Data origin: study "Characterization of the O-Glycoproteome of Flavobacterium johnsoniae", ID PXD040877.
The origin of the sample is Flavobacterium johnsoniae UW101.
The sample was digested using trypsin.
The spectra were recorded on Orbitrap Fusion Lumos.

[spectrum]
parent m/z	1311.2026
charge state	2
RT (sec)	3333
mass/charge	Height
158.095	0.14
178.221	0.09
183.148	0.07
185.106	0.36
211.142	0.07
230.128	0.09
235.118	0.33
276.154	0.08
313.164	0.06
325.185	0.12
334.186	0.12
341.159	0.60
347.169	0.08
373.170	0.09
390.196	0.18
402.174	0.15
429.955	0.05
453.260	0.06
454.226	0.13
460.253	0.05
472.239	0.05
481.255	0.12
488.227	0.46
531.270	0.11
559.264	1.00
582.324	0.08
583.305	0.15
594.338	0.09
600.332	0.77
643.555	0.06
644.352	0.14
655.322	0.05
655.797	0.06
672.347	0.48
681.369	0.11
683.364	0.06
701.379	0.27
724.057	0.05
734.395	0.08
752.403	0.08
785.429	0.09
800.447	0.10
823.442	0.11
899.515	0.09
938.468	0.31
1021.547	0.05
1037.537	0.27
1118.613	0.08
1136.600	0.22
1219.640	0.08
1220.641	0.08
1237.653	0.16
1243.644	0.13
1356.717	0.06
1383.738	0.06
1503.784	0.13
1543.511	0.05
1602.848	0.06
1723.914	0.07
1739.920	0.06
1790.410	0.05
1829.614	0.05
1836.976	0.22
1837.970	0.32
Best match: [+26.0157]-WQFALIPHVFLSAADVVTPLNEK (very likely, 90%)
Calculated mass: 2620.4053 Da
Cleavages seen: 14 of 22
Protein match: Alginate export domain-containing protein (Fjoh_4630, A5FAZ5)
Residues: 331-353
Measured neutral mass: 2620.391 Da
Residues the ladder does not order: W1-Q2, H8-V9, F10-L11, S12-D15, P19-L20, E22-K23
Annotation: 183.148: int(IP-CO), 185.106: a(1), 211.142: int(IP), 235.118: int(PH), 276.154: y(2), 313.164: a(2), 325.185: int(PLN), 334.186: int(PHV), 341.159: b(2), 347.169: int(QFA), 373.170: y(3)-NH3, 390.196: y(3), 454.226: int(PLNE), 460.253: int(QFAL), 481.255: int(PHVF), 488.227: b(3), 531.270: a(4), 559.264: b(4), 582.324: y(5)-H2O, 583.305: y(5)-NH3, 594.338: int(PHVFL), 600.332: y(5), 644.352: a(5), 655.322: b(5)-NH3, 672.347: b(5), 681.369: b(11)-NH3²⁺, 683.364: y(6)-H2O, 701.379: y(6), 752.403: y(14)²⁺, 785.429: b(6), 800.447: y(7), 899.515: y(8), 1118.613: b(9), 1243.644: y(12), 1503.784: y(14), 1739.920: y(16), 1836.976: y(17), 1837.970: y(17) iso1